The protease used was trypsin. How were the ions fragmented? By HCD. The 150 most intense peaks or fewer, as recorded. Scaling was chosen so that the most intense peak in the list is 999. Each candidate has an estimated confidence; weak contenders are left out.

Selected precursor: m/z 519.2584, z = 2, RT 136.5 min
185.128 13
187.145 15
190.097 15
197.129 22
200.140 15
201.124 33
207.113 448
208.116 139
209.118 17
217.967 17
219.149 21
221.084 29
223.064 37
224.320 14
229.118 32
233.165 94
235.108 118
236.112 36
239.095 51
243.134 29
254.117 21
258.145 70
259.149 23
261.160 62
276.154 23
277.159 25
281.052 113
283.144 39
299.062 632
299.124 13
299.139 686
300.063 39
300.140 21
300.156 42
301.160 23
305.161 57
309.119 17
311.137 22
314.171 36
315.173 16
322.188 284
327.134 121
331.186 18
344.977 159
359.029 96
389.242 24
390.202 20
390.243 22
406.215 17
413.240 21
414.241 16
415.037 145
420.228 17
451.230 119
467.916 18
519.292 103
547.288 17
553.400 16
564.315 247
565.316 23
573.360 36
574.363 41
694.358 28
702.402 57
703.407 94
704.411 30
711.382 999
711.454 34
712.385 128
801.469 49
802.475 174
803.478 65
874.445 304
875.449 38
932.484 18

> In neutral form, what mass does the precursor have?
The neutral mass is 1036.502 Da, from (m/z − 1.00728) × 2.

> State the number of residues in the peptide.
7 amino acid residues.

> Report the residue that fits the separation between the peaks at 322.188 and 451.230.
A residue mass of 129.043, that of glutamate (E), matches the observed gap of 129.042.

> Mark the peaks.
322.19 y2 +FR
451.23 y3 +E
564.32 y4 +L
711.38 y5 +F
874.45 y6 +Y
327.13 b2 +YY
305.16 y2-NH3
547.29 y4-NH3
694.36 y5-NH3
299.14 a2
233.17 int(FL-CO)
243.13 int(LE)
261.16 int(FL)
283.14 int(YF-CO)
311.14 int(YF)
390.20 int(FLE)
300.14 a2 isotope
565.32 y4 isotope
712.39 y5 isotope
875.45 y6 isotope

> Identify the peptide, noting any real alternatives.
YYFLEFR
How sure: almost certain, 99%
Probable co-eluting peptide: SFVEALLEK (2+, m/z 518.29): b2 235.11, y2 276.15, y3 389.24, y5 573.36, y6 702.40, y7 801.47